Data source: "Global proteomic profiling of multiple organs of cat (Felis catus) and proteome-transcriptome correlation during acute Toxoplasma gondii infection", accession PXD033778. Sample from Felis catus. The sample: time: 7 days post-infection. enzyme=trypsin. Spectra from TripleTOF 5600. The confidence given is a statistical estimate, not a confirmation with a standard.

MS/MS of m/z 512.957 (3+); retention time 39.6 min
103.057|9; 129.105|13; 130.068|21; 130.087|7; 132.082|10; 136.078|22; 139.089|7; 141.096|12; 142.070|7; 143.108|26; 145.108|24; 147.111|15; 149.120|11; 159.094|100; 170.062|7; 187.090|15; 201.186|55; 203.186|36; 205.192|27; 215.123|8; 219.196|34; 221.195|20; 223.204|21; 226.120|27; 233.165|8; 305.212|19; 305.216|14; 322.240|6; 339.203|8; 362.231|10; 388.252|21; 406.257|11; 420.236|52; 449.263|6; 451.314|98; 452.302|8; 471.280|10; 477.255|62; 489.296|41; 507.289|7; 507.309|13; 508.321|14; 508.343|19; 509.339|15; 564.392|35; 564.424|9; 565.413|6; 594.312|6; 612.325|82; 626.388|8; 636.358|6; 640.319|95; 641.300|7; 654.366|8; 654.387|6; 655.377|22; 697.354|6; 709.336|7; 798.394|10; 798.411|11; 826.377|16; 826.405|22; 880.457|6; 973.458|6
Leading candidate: (itraq8)-DGYWFLK(itraq8) (prob. 99%)
Modifications: an iTRAQ 8-plex tag on the N-terminus and an iTRAQ 8-plex tag on K7 | Elemental formula: C61[13C]14H109N15[15N]2O17 | Share of listed intensity explained: 38% | Backbone bonds with an ion: 6 of 6 | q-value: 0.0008 | Species: Felis catus | Order not shown by the fragments: none
Fragment matches:
136.078 → immonium Y
305.212 → tag ion
420.236 → b1
449.263 → a2
451.314 → y1
477.255 → b2
507.289 → precursor-NH3³⁺
564.392 → y2
612.325 → a3
640.319 → b3
826.405 → b4
973.458 → b5